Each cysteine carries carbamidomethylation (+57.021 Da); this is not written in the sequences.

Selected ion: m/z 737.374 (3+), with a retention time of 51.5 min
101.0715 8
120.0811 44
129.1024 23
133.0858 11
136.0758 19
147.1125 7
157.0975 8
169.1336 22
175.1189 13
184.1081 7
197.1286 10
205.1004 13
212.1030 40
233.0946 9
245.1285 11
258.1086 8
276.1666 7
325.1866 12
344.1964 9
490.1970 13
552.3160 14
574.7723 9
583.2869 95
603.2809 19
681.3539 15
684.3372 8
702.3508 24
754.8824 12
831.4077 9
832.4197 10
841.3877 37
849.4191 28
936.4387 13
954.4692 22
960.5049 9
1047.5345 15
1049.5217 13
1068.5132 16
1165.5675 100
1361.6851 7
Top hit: TMEQIVFPVPNICEYLTR (confident, 99%)
PTMs: only the fixed ones
Calculated monoisotopic mass: 2209.0911 Da
Share of listed intensity explained: 86%
Backbone bonds with an ion: 13 of 17
From protein: Inositol 1,4,5-trisphosphate-gated calcium channel ITPR2 (ITPR2, Q14571)
Species: Homo sapiens
Measured neutral mass: 2209.100 Da
Residues the ladder does not order: T1-M2, E3-Q4, P8-V9, Y15-L16
Annotated peaks: 101.0715 imm(Q), 120.0811 imm(F), 136.0758 imm(Y), 169.1336 internal PV-CO, 175.1189 y1, 184.1081 internal PN-CO, 197.1286 internal PV, 205.1004 a2, 212.1030 internal PN, 233.0946 b2, 245.1285 internal FP, 258.1086 internal EQ, 276.1666 y2, 325.1866 internal PNI, 344.1964 internal VFP, 490.1970 b4, 552.3160 y4, 574.7723 y9-NH3 2+, 583.2869 y9 2+, 603.2809 b5, 681.3539 y5, 684.3372 b6-H2O, 702.3508 b6, 754.8824 y12 2+, 831.4077 b7-H2O, 841.3877 y6, 849.4191 b7, 954.4692 y7, 1068.5132 y8, 1165.5675 y9, 1361.6851 y11

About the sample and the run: Sample from Homo sapiens. Sample details: strain: HUVEC; material: endothelial cell lysate immunoprecipitate; method: nanoLC-MS/MS Q Exactive, label-free DDA. Protease for the digest: trypsin. Peptides were fragmented with HCD.